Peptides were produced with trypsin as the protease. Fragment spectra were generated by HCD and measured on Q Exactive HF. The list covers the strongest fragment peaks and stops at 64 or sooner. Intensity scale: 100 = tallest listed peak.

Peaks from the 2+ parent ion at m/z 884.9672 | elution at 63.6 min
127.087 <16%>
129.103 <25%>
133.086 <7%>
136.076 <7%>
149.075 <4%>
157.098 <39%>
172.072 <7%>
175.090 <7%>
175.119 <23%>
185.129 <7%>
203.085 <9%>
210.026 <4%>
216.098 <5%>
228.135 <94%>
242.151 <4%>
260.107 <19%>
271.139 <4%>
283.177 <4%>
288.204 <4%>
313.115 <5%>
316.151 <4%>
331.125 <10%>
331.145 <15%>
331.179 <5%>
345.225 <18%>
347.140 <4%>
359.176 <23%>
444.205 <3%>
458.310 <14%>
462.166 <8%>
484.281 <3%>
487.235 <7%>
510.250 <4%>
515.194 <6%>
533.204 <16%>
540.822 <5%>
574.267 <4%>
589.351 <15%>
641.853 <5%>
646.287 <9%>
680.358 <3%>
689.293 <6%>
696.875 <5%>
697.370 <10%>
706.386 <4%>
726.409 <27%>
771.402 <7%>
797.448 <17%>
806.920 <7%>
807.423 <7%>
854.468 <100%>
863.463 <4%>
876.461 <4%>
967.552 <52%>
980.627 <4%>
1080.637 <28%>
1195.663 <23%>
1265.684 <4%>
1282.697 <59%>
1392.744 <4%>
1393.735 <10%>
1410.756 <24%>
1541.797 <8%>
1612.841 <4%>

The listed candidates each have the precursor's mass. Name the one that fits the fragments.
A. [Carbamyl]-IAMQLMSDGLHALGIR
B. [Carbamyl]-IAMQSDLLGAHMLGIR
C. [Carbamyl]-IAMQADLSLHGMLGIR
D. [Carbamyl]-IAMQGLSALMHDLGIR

B fits best.

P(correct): 85%
Assigned peaks: 129.103 -> a1, 157.098 -> b1, 175.090 -> internal AM-CO, 175.119 -> y1, 203.085 -> internal AM, 216.098 -> internal QS, 228.135 -> b2, 242.151 -> internal LGA, 260.107 -> internal MQ, 288.204 -> y2, 313.115 -> internal QSD-H2O, 316.151 -> internal SDL, 331.125 -> internal QSD, 331.145 -> internal AMQ, 331.179 -> a3, 345.225 -> y3, 347.140 -> internal MQS, 359.176 -> b3, 458.310 -> y4, 462.166 -> internal MQSD, 484.281 -> y9^2, 487.235 -> b4, 540.822 -> y10^2, 574.267 -> b5, 589.351 -> y5, 641.853 -> y12^2, 689.293 -> b6, 696.875 -> y13-H2O^2, 697.370 -> y13-NH3^2, 726.409 -> y6, 771.402 -> y14^2, 797.448 -> y7, 806.920 -> y15^2, 807.423 -> y15^2 13C, 854.468 -> y8, 876.461 -> parent-NH3^2, 967.552 -> y9, 1080.637 -> y10, 1195.663 -> y11, 1282.697 -> y12, 1392.744 -> y13-H2O, 1393.735 -> y13-NH3, 1410.756 -> y13, 1541.797 -> y14, 1612.841 -> y15